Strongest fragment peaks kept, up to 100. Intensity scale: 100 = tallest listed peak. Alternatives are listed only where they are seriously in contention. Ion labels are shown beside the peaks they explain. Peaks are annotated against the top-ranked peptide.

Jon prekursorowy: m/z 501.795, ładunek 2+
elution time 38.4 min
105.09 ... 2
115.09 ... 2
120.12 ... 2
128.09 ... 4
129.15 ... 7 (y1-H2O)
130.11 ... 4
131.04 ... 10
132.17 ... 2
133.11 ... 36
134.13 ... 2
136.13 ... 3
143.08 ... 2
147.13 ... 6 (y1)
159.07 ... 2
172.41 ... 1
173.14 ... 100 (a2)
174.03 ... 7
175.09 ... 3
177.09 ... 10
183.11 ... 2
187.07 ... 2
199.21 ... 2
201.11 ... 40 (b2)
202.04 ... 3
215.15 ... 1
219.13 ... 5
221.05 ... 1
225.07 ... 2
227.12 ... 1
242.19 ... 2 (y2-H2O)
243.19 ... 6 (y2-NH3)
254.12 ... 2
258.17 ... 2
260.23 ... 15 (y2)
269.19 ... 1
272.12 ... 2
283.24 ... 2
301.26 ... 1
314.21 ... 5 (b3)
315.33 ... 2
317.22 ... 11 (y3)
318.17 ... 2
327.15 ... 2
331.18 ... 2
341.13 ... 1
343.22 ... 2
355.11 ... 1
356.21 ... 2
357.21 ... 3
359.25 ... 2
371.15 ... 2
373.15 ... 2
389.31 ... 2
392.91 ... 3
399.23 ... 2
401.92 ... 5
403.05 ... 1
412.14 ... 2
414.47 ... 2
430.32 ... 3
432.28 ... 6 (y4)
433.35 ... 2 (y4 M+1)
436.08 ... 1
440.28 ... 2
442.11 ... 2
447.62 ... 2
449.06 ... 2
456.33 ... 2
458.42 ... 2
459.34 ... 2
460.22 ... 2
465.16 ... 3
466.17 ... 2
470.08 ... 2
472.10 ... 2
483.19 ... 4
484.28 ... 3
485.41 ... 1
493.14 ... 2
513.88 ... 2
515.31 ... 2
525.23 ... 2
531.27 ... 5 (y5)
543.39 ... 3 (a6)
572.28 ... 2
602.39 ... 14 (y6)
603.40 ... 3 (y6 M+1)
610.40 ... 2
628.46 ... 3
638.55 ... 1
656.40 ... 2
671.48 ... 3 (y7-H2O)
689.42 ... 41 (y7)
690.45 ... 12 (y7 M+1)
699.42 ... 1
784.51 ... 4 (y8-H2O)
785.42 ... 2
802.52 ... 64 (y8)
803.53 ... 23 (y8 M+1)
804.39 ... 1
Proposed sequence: SILSAVDGIK - 99%
Modified residues: none; Formula: C44H79N11O15; Matched intensity: 63%; Cleavages seen: 8 of 9; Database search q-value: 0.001; Protein match: Nucleotide sugar dehydrogenase (Ccel_2929, B8I8C3); Position in protein: 302-311; Protein's organism: Ruminiclostridium cellulolyticum

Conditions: Sample details: organism: Ruminiclostridium cellulolyticum + Desulfovibrio vulgaris + Methanospirillum hungatei + Methanosaeta concilii; strain: H10 + Hildenborough + JF-1 + GP6; material: cells (quad-culture cell pellet); medium: modified VM medium with 10 g/L cellulose. Protease for the digest: trypsin. Peptides were fragmented with HCD and the spectra were recorded on LTQ Orbitrap Elite. Low-resolution MS/MS; allow 0.5 m/z on fragment masses.